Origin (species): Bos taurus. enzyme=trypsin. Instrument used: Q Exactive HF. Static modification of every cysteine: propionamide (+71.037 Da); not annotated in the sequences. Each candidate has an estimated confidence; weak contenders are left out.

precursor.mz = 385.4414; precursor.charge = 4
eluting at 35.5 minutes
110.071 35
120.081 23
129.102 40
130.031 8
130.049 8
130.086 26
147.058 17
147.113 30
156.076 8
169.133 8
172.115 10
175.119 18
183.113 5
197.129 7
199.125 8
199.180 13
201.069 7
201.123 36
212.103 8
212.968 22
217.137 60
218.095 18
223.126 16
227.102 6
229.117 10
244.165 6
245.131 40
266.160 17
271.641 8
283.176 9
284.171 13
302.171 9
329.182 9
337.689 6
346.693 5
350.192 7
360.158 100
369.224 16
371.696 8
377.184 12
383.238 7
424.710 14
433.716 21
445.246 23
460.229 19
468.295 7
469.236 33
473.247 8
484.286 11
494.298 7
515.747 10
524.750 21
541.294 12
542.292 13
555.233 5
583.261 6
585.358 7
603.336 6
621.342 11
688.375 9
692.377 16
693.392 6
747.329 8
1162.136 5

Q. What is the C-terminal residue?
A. The residue is lysine (K).

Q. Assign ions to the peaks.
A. [(147.113, "y1 +K"), (284.171, "y2 +H"), (383.238, "y3 +V"), (484.286, "y4 +T"), (621.342, "y5 +H"), (692.377, "y6 +A"), (346.693, "y6 2+"), (433.716, "y7 2+ +C"), (469.236, "y8 2+ +A"), (245.131, "b2 +MI"), (360.158, "b3 +D"), (129.102, "y1-H2O"), (130.086, "y1-NH3"), (266.160, "y2-H2O"), (603.336, "y5-H2O"), (302.171, "y5-H2O 2+"), (337.689, "y6-H2O 2+"), (424.710, "y7-H2O 2+"), (460.229, "y8-H2O 2+"), (524.750, "y9-H2O 2+"), (217.137, "a2"), (183.113, "internal TV-H2O"), (201.123, "internal TV"), (229.117, "internal ID"), (110.071, "imm H")]

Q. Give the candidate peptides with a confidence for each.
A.
  MIDIEACAHTVHK, 99%

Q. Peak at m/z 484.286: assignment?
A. For m/z 484.286, the assignment is y4: the last 4 residues (TVHK), charge 1+.